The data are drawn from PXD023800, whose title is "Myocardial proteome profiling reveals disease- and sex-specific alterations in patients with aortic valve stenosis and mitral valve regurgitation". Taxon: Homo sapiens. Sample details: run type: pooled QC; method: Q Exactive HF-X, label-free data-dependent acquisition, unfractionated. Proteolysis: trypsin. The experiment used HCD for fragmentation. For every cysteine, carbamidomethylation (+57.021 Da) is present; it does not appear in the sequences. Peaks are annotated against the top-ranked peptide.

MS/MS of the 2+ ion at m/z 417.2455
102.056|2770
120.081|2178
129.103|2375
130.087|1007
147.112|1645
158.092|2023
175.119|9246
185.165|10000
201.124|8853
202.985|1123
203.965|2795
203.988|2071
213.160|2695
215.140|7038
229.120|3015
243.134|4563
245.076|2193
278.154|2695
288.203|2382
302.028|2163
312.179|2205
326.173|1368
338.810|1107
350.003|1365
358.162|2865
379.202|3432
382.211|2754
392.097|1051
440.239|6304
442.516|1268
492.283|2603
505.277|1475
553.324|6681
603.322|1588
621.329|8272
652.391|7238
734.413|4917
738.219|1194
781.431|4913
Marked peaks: y1 147.112, y2 278.154, y3 379.202, y4 492.283, y5 621.329, y6 734.413, b2 213.160, y1-H2O 129.103, y1-NH3 130.087, y5-H2O 603.322, a2 185.165, imm(E) 102.056
First choice: VLELTMK - almost certain
Modifications: none | Molecular formula: C37H68N8O11S | Error: +4.3 ppm | Share of listed intensity explained: 32% | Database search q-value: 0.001 | Protein: Myocardial zonula adherens protein (MYZAP, P0CAP1) | Protein positions: 456-462 | Precursor neutral mass: 832.476 Da | Order taken from the database: none
Probable co-eluting peptide: LEDLEVIQHR, 3+, precursor 417.90. Ions: y1 175.119, b2 243.134, y2 312.179, b3 358.162, y3 440.239, y4 553.324, y5 652.391, y6 781.431